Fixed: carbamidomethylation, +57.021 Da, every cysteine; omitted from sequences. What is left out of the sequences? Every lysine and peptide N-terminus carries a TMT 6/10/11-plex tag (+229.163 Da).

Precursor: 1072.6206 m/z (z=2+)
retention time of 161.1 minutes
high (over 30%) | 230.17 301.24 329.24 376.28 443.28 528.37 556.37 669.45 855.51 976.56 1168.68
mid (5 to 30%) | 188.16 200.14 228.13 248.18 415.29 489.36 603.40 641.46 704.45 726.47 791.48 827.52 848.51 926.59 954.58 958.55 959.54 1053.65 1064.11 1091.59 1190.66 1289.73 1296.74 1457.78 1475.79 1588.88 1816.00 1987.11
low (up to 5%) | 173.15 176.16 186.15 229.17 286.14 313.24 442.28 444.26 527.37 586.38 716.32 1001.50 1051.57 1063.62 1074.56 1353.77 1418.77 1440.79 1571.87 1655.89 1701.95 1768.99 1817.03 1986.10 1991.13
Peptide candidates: {"VNIIGEVVDQGSTNLK": "confident, 99%"}
Calculated mass: 2143.2254 Da
Mass error: +0.6 ppm
Intensity explained: 94%
Bonds covered: 15 of 15
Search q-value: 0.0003
Source protein: Gamma-adducin (ADD3, Q9UEY8)
Species: Homo sapiens
Stretches of unproven order: none
Ions assigned: 230.17 = whole tag | 443.28 = b(2) | 556.37 = b(3) | 528.37 = a(3) | 376.28 = y(1) | 855.51 = b(6) | 329.24 = b(1) | 669.45 = b(4) | 976.56 = y(7) | 301.24 = a(1) | 1168.68 = b(9) | 848.51 = y(6) | 954.58 = b(7) | 1475.79 = y(12) | 603.40 = y(3) | 1190.66 = y(9) | 489.36 = y(2) | 1091.59 = y(8) | 726.47 = b(5) | 959.54 = y(7)-NH3 | 827.52 = a(6) | 704.45 = y(4) | 1053.65 = b(8) | 1588.88 = y(13) | 1064.11 = precursor-NH3++ | 1289.73 = y(10) | 641.46 = a(4) | 415.29 = a(2) | 791.48 = y(5) | 1816.00 = y(15) | 958.55 = y(7)-H2O | 1296.74 = b(10) | 200.14 = internal NI-CO | 228.13 = internal NI | 926.59 = a(7) | 1457.78 = y(12)-H2O | 1063.62 = precursor-H2O++ | 1418.77 = y(11) | 1353.77 = b(11) | 1701.95 = y(14) | 1440.79 = b(12) | 286.14 = internal GEV | 1074.56 = y(8)-NH3 | 1655.89 = b(14) | 586.38 = y(3)-NH3

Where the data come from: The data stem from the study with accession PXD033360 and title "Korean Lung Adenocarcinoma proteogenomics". In terms of species, the sample is from Homo sapiens. Sample conditions: material: lung tissue; clinical group: never-smoker lung adenocarcinoma without EGFR or ALK alteration; extract: tryptic peptides, high-pH reversed-phase fraction, global proteome; fraction: 6. Enzyme used for proteolysis: trypsin. Which instrument and fragmentation? Q Exactive and HCD.